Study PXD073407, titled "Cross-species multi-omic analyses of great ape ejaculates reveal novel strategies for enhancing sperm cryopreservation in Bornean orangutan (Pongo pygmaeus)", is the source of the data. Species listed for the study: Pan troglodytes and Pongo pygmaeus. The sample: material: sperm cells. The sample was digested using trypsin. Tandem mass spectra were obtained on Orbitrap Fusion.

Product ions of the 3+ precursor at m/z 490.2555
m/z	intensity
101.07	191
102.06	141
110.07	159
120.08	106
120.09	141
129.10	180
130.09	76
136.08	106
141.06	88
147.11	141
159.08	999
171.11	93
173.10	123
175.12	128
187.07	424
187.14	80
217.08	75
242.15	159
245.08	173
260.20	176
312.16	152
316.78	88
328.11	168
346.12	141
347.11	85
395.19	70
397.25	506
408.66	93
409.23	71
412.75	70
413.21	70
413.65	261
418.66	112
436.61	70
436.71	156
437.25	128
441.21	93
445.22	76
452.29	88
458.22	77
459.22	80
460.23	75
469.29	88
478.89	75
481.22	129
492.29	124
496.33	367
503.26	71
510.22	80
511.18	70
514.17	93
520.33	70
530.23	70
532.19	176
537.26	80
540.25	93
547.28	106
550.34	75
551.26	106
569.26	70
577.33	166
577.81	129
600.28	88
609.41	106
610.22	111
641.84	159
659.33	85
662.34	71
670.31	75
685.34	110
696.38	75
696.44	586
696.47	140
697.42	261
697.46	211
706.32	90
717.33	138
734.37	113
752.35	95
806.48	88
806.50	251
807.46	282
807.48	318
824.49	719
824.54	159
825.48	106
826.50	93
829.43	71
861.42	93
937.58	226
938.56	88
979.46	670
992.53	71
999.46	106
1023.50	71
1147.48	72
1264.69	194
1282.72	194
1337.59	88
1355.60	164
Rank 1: DAEDTLQSLVHIK
Probability correct: 99%
PTMs: none; Calculated monoisotopic mass: 1467.7569 Da; Precursor error: -8.3 ppm; Matched intensity: 44%; Bond coverage: 10 of 12; Neutral mass: 1467.745 Da; Order not shown by the fragments: D1-A2, D4-T5
Peak assignments:
Q immonium 101.07
E immonium 102.06
H immonium 110.07
y1-NH3 130.09
y1 147.11
a2 159.08
b2 187.07
y2 260.20
int. EDT-H2O 328.11
int. EDT 346.12
y3 397.25
y7²⁺ 412.75
int. SLVH 437.25
int. DTLQ 458.22
y8²⁺ 469.29
y4 496.33
b5-H2O 514.17
b5 532.19
y10²⁺ 577.33
y5 609.41
y6 696.44
y7-H2O 806.48
y7-NH3 807.48
y7 824.49
y8 937.58
y11-H2O 1264.69
y11 1282.72